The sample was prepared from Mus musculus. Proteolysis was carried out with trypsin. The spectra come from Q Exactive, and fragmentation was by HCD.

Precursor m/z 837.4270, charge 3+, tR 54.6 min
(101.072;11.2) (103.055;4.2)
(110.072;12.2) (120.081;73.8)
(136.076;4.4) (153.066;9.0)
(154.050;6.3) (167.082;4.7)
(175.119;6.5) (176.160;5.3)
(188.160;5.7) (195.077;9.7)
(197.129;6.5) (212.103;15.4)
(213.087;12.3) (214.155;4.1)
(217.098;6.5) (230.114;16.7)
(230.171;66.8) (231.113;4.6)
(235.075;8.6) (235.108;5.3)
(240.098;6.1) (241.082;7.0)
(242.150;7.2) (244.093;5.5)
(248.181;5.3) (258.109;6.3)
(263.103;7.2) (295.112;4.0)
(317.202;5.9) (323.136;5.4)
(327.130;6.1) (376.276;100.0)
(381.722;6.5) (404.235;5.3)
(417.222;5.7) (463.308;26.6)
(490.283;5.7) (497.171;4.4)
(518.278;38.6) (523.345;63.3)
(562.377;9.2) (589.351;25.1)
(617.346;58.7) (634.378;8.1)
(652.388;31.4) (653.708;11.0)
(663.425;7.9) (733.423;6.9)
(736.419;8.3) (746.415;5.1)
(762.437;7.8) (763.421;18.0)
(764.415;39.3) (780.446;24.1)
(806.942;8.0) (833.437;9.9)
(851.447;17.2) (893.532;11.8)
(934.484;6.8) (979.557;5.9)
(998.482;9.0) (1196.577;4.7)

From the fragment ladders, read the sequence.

At charge 3+, a precursor m/z of 837.4270 gives a neutral mass of 2509.259 Da.

Take water plus a proton (19.018) as the start and read the y series from the C-terminus:
y1 376.276: +357.258 = K(+229.16)
y2 523.345: +147.069 = F
y3 652.388: +129.043 = E
y4 780.446: +128.058 = Q
y5 893.532: +113.086 = L/I
Final y -> MH+: 1616.73 = a gap, left open

Series: b; read from: N-terminus; start: a proton (1.007):
b1 317.202: +316.195 = S with the terminal +229.16
b2 404.235: +87.033 = S
b3 518.278: +114.043 = N
b4 617.346: +99.068 = V
b5 764.415: +147.069 = F
b6 851.447: +87.032 = S
b7 998.482: +147.035 = M(+15.99)

Given the precursor mass, the b ion at 998.482 and the y ion at 893.532 break bonds that are 619.26 apart: a gap, left open

Result: [TMT6plex]-SSNVFSM[Oxidation](619.26 Da)LQEFK[TMT6plex], incomplete where a mass is shown. L = Leu or Ile.

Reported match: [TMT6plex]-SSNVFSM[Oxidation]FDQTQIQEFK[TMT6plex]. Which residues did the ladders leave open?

619.26: FDQTQ, 619.260 by calculation
Its calculated mass is 2509.256 Da, and the precursor gives 2509.259.

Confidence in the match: almost certain, 99%
Fragment assignments: {"y1": 376.276, "y2": 523.345, "y3": 652.388, "y4": 780.446, "y5": 893.532, "b1": 317.202, "b2": 404.235, "b3": 518.278, "b4": 617.346, "b5": 764.415, "b6": 851.447, "b7": 998.482, "y3-H2O": 634.378, "y4-H2O": 762.437, "y4-NH3": 763.421, "y4-H2O(2+)": 381.722, "b6-H2O": 833.437, "b7-CH4SO": 934.484, "b9-CH4SO": 1196.577, "a3": 490.283, "a4": 589.351, "a5": 736.419, "QT-H2O internal": 212.103, "QI-CO internal": 214.155, "FS-H2O internal": 217.098, "QT internal": 230.114, "SM[Oxidation] internal": 235.075, "FS internal": 235.108, "QE-H2O internal": 240.098, "QI internal": 242.150, "DQ internal": 244.093, "QE internal": 258.109, "FD internal": 263.103, "M[Oxidation]F internal": 295.112, "SM[Oxidation]FD internal": 497.171, "imm(Q)": 101.072, "imm(F)": 120.081, "tag ion": 230.171}